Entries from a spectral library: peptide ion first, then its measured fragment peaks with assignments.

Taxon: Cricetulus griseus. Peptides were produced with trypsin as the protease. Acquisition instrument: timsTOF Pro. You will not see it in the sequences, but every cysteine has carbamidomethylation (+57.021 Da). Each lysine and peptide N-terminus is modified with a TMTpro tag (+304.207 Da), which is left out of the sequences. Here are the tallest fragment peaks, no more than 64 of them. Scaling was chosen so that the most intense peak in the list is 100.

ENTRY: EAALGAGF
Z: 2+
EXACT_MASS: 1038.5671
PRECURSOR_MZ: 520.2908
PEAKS
120.082 100% F immonium; 122.083 2%; 136.076 4%; 143.118 5%; 149.060 3%; 151.098 2%
165.057 1%; 166.088 29% y1; 177.103 10%; 181.065 2%; 205.102 6%; 229.098 1%
237.107 2%; 241.162 5%; 253.244 32%; 257.255 41%; 259.262 46%; 261.270 44%
263.278 40%; 267.290 41%; 287.169 1%; 291.130 1%; 305.215 3% tag ion; 345.283 3%
406.259 3% a1; 418.294 1%; 420.241 1%; 434.258 5% b1; 436.252 1%; 461.303 1%
477.308 3%; 505.295 22% b2; 548.342 6% a3; 558.323 2% b3-H2O; 575.328 3%; 576.330 44% b3
618.389 1%; 661.420 4% a4; 680.391 2%; 689.414 4% b4; 746.434 8% b5; 789.481 1%
1077.622 1%
//
Confidence: 99%

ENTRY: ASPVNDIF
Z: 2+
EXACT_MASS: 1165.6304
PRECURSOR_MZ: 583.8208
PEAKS
119.048 5%; 120.082 43% F immonium; 136.075 15%; 141.066 8%; 145.107 9%; 166.088 9% y1
169.135 7%; 178.090 6%; 186.109 7%; 202.083 4%; 203.100 5%; 251.106 6%
253.244 58%; 255.247 100%; 259.262 96%; 261.268 65%; 265.284 85%; 278.170 4%
317.149 10%; 323.221 5%; 323.655 4%; 341.270 4%; 350.155 4%; 365.727 4%
376.259 18% b1; 406.264 4%; 419.214 4%; 423.232 7%; 428.206 6%; 434.258 9%
445.271 13% b2-H2O; 463.282 57% b2; 471.239 4%; 532.339 8% a3; 533.212 6%; 537.359 5%
564.346 5%; 571.336 4%; 577.367 4%; 601.307 5%; 609.418 5%; 616.396 6%
620.354 4%; 629.830 4%; 631.411 12% a4; 634.425 4%; 645.375 6%; 659.404 29% b4
676.422 5%; 697.355 4%; 713.413 7%; 748.429 9%; 749.303 6%; 751.429 5%
767.418 4%; 773.448 8% b5; 778.457 7%; 788.441 8%; 813.508 6%; 837.610 5%
870.460 8% b6-H2O; 888.471 24% b6; 908.504 5%; 943.507 5%
//
Confidence: 99%

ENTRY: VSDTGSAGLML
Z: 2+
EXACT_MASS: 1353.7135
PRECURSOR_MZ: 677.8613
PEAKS
102.056 3%; 104.055 16% M immonium; 119.050 3%; 136.077 43%; 143.119 9%; 145.067 4%
147.073 4%; 157.065 4%; 159.077 11%; 176.157 4%; 239.156 13%; 253.244 75%
255.250 82%; 257.257 82%; 261.268 89%; 265.284 84%; 267.292 86%; 279.135 4%
305.128 5%; 337.260 9%; 339.179 6%; 343.222 3%; 345.205 9%; 371.183 4%
376.296 5%; 382.717 3%; 397.137 4%; 404.284 11% b1; 412.230 4%; 426.224 4%
451.316 7%; 491.305 11%; 550.387 14%; 606.339 29% b3; 610.352 5%; 638.345 20%
649.456 7%; 689.453 4%; 707.386 14% b4; 709.415 7%; 736.419 3% a5; 737.415 24%
746.394 18% b5-H2O; 764.410 26% b5; 777.514 4%; 815.420 8%; 823.449 6% a6; 833.430 47% b6-H2O
851.440 29% b6; 865.453 5%; 866.457 27%; 867.510 5%; 876.514 8%; 886.458 5%
894.485 5% a7; 904.473 15% b7-H2O; 922.481 21% b7; 951.507 5% a8; 961.494 4% b8-H2O; 979.501 100% b8
1029.520 4%; 1064.593 6% a9; 1092.583 6% b9; 1112.571 3%
//
Confidence: 99%